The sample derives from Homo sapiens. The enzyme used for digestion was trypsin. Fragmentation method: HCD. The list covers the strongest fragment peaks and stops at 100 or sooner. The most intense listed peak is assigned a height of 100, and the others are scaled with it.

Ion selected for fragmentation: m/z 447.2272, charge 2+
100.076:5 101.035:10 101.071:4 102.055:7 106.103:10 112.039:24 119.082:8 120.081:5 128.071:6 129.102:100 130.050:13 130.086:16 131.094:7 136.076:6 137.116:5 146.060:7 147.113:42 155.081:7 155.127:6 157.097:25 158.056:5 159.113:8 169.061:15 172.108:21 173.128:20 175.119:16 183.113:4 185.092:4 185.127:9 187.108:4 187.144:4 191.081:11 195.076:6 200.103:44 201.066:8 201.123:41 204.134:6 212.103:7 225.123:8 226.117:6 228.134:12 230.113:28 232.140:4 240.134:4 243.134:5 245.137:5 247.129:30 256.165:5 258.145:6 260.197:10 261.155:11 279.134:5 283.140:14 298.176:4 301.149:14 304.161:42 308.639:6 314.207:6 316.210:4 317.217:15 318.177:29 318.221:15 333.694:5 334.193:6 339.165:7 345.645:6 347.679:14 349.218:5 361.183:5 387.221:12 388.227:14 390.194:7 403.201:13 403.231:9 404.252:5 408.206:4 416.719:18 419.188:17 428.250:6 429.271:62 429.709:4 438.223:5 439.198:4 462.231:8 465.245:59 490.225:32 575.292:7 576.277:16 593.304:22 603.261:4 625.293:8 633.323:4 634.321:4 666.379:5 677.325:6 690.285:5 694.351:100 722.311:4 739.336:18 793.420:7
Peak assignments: 147.113 -> y1, 261.155 -> y2, 318.177 -> y3, 465.245 -> y4, 593.304 -> y5, 694.351 -> y6, 347.679 -> y6^2, 793.420 -> y7, 101.035 -> b1, 200.103 -> b2, 301.149 -> b3, 576.277 -> b5, 129.102 -> y1-H2O, 130.086 -> y1-NH3, 677.325 -> y6-NH3, 339.165 -> y6-NH3^2, 283.140 -> b3-H2O, 172.108 -> a2, 438.223 -> precursor-H2O^2, 101.071 -> Q immonium, 120.081 -> F immonium
Rank 1: [+43.0058]-GVTQFGNK (99%)
Mods: carbamylation on the N-terminus; Formula: C38H60N12O13; Intensity explained: 40%; Protein's organism: Homo sapiens; Precursor neutral mass: 892.440 Da